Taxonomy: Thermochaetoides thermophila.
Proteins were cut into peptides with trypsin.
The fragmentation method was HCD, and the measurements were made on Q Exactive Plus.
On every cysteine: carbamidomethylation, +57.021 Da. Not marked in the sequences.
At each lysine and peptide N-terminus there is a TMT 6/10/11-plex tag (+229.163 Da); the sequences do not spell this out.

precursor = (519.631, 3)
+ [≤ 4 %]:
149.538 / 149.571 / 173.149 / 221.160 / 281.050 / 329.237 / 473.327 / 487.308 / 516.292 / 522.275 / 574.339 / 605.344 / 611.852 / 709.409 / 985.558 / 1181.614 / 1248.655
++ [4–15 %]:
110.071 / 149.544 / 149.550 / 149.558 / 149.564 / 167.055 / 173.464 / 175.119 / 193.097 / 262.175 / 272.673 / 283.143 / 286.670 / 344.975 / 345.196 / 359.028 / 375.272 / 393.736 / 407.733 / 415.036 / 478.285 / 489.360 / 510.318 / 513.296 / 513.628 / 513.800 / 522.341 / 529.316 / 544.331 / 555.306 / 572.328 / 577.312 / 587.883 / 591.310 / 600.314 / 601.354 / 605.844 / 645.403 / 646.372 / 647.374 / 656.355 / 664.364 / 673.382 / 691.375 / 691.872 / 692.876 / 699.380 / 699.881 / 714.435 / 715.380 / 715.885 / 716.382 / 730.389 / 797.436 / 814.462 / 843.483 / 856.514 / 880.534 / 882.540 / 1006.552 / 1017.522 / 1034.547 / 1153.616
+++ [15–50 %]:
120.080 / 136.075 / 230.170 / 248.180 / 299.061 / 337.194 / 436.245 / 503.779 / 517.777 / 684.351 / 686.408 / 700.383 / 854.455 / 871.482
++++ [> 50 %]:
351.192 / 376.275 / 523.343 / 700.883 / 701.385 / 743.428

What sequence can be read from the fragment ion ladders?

Charge 3+ and m/z 519.631 put the neutral mass of the precursor at 1555.871 Da.

y ions: C-terminus first, starting mass water plus a proton (19.018):
y1 376.275: +357.257 = K(+229.16)
y2 523.343: +147.068 = F
y3 686.408: +163.065 = Y
y4 743.428: +57.020 = G
y5 856.514: +113.086 = L/I
y6 985.558: +129.044 = E
What is left from the last y ion to MH+: 571.32 = a stretch that the mass alone does not identify

b ions: N-terminus first, starting mass one proton (1.007):
b(n) 572.328: +571.321 = a stretch that the mass alone does not identify
b(n) 701.385: +129.057 = E
b(n) 814.462: +113.077 = L/I
b(n) 871.482: +57.020 = G
b(n) 1034.547: +163.065 = Y
b(n) 1181.614: +147.067 = F
Remaining mass between the last b ion and MH+ - H2O: 357.25 = K(+229.16)

These steps get as far as [gap 571.321]ELGYFK, leaving the gaps open. Leu and Ile weigh the same, so both are written L.

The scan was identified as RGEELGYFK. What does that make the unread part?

571.321 = (+229.16)-RGE (calculated 571.328)
Total: 1555.876 Da calculated, 1555.871 Da from the precursor.

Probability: 99%
Explained peaks: 523.34 (y(2)), 701.39 (b(4)), 376.28 (y(1)), 743.43 (y(4)), 351.19 (b(4)(2+)), 230.17 (intact tag), 136.08 (imm(Y)), 684.35 (b(4)-NH3), 436.25 (b(6)(2+)), 686.41 (y(3)), 871.48 (b(6)), 517.78 (b(7)(2+)), 854.46 (b(6)-NH3), 120.08 (imm(F)), 286.67 (b(3)(2+)), 856.51 (y(5)), 555.31 (b(3)-NH3), 1006.55 (a(7)), 1034.55 (b(7)), 407.73 (b(5)(2+)), 591.31 (b(8)(2+)), 513.63 (precursor-H2O(3+)), 797.44 (b(5)-NH3), 262.18 (y(2)(2+)), 843.48 (a(6)), 814.46 (b(5)), 572.33 (b(3)), 1017.52 (b(7)-NH3), 1153.62 (y(8)-H2O), 577.31 (y(8)-H2O(2+)), 673.38 (a(4)), 1181.61 (b(8)), 985.56 (y(6))